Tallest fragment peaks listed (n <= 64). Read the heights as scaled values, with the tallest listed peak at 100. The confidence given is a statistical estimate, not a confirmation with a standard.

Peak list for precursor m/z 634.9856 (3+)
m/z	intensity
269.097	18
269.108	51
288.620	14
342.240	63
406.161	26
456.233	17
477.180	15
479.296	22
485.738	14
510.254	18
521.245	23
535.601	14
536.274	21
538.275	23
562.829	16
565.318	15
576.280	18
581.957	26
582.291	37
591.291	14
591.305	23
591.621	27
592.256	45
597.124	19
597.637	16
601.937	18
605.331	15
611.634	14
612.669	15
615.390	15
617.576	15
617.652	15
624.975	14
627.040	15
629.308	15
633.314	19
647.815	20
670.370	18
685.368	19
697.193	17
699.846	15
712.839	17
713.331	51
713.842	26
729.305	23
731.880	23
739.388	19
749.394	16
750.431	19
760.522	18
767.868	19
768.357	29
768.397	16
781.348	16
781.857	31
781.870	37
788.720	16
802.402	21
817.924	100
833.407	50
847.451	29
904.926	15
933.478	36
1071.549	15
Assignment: MHHQSVLHSGYFHPLL
Confidence: 0.90
Modified residues: none | Molecular formula: C88H127N25O21S | Theoretical neutral mass: 1901.9359 Da | Precursor mass error: -0.5 ppm | Bonds covered: 8 of 15 | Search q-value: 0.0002 | Protein: Delta-aminolevulinic acid dehydratase (Alad, P10518) | Organism: Mus musculus | Neutral mass: 1901.935 Da | Residues the ladder does not order: S5-L7, S9-F12, P14-L16
Matched peaks:
269.097	18	n/a
269.108	51	b2
288.620	14	n/a
342.240	63	y3
406.161	26	b3
456.233	17	n/a
477.180	15	n/a
479.296	22	y4
485.738	14	b8^2
510.254	18	n/a
521.245	23	n/a
535.601	14	n/a
536.274	21	n/a
538.275	23	n/a
562.829	16	n/a
565.318	15	n/a
576.280	18	n/a
581.957	26	n/a
582.291	37	n/a
591.291	14	n/a
591.305	23	y15^3
591.621	27	n/a
592.256	45	n/a
597.124	19	n/a
597.637	16	n/a
601.937	18	n/a
605.331	15	n/a
611.634	14	n/a
612.669	15	n/a
615.390	15	n/a
617.576	15	n/a
617.652	15	n/a
624.975	14	n/a
627.040	15	n/a
629.308	15	parent-NH3^3
633.314	19	n/a
647.815	20	n/a
670.370	18	n/a
685.368	19	y12^2
697.193	17	n/a
699.846	15	n/a
712.839	17	b12^2
713.331	51	n/a
713.842	26	n/a
729.305	23	n/a
731.880	23	n/a
739.388	19	n/a
749.394	16	y13^2
750.431	19	n/a
760.522	18	n/a
767.868	19	n/a
768.357	29	n/a
768.397	16	n/a
781.348	16	b13^2
781.857	31	n/a
781.870	37	n/a
788.720	16	n/a
802.402	21	n/a
817.924	100	y14^2
833.407	50	b7
847.451	29	n/a
904.926	15	n/a
933.478	36	y8
1071.549	15	n/a

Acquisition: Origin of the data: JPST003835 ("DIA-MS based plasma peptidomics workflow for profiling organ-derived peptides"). Material from Mus musculus was analysed. Sample conditions: material: liver; extract: endogenous peptide extract. The workflow contained no protease digestion step. The instrument was timsTOF HT.